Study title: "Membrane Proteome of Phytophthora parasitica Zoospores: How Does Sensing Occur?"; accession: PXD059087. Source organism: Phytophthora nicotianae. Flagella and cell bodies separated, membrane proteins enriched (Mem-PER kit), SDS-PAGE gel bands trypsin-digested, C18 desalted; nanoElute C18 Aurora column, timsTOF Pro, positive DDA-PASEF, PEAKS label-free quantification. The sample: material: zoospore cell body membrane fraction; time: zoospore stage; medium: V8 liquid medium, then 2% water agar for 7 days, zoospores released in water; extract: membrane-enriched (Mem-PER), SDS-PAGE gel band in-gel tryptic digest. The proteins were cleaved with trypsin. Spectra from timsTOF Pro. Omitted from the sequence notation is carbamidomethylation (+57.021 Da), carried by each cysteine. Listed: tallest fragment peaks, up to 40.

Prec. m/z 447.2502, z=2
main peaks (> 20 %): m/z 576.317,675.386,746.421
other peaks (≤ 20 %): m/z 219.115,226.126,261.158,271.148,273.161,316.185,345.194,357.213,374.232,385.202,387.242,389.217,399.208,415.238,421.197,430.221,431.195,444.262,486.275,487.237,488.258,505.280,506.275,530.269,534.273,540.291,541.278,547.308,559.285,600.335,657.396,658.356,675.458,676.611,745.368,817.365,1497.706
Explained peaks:
261.158 → y2 +NK
505.280 → y4 +ML
576.317 → y5 +A
675.386 → y6 +V
746.421 → y7 +A
219.115 → b2 +FA
389.217 → b4 +VA
357.213 → y3-NH3
488.258 → y4-NH3
559.285 → y5-NH3
658.356 → y6-NH3
415.238 → internal-VAML
Likeliest peptide: FAVAMLNK
Confidence: almost certain
Other contenders: none in contention
Formula: C41H68N10O10S
Monoisotopic mass: 892.4841 Da
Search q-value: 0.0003
Neutral mass: 892.486 Da